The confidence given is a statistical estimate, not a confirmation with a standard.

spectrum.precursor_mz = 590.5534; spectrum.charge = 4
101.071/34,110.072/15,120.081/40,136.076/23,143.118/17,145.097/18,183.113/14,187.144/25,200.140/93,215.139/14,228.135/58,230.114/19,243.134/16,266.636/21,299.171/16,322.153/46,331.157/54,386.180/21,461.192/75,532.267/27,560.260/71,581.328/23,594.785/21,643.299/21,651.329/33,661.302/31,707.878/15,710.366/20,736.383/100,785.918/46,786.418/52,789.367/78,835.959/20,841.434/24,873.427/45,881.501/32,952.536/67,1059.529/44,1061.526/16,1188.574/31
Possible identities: {"RGSC[Carbamidomethyl]VTQVGLLESVYEMFRK": "99%"}
Modified residues: carbamidomethylation on C4
Elemental formula: C102H167N29O31S2
Calculated mass: 2358.1824 Da
Intensity explained: 82%
Protein match: DNA-dependent protein kinase catalytic subunit (PRKDC, P78527)
Residues: 1788-1807
Organism: Homo sapiens
Measured neutral mass: 2358.184 Da
Peak annotations:
ion	m/z
y12 2+	736.383
internal-QV-CO	200.140
b7	789.367
b4	461.192
b5	560.260
internal-QV	228.135
b6 2+	331.157
y13 2+ isotope	786.418
b6-H2O 2+	322.153
y13 2+	785.918
y6	873.427
y8	1059.529
imm. F	120.081
imm. Q	101.071
y10 2+	651.329
b6	661.302
y9	1188.574
a5	532.267
y14-NH3 2+	841.434
imm. Y	136.076
y4	581.328
b7-H2O 2+	386.180
y9 2+	594.785
b6-H2O	643.299
y5	710.366
internal-TQ	230.114
internal-LE	243.134
y11 2+	707.878
internal-LE-CO	215.139

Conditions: Taxonomy: Homo sapiens. Conditions of this sample: strain: Jurkat; extract: K-GG peptide immunoprecipitation; method: SILAC triple labelling (light/medium/heavy), basic reversed-phase fractionation; fraction: basic reversed-phase fraction 5. Digestion of the proteins employed trypsin. Fragmentation was carried out by HCD.